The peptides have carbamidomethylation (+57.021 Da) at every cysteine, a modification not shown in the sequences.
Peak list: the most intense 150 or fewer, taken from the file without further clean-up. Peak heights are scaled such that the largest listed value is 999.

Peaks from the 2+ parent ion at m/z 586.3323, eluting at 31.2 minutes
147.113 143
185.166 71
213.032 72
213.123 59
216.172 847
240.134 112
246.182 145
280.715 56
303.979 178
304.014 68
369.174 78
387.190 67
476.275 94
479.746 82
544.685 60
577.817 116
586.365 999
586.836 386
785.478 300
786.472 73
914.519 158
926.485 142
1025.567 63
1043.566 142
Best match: KEEPVITEVK [high, 99%]
Modifications: none | Molecular formula: C52H90N12O18 | Theoretical neutral mass: 1170.6496 Da | Protein match: Kinectin 1 (ktn1, E7F049) | Position in protein: 234-243 | Measured neutral mass: 1170.650 Da
Marked peaks: y1 at 147.113, y2 at 246.182, y4 at 476.275, y7 at 785.478, y8 at 914.519, y9 at 1043.566, b3 at 387.190, b8 at 926.485, b2-H2O at 240.134, b3-H2O at 369.174, prec-NH3^2+ at 577.817

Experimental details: The sample under study is from Danio rerio. Recorded for this sample: material: photoreceptor outer segments (retina); genotype: bbs1 knockout; time: adult, 5 months; extract: sucrose gradient enriched outer segments. Cleaved with trypsin. Spectra from Q Exactive HF, fragmentation method HCD.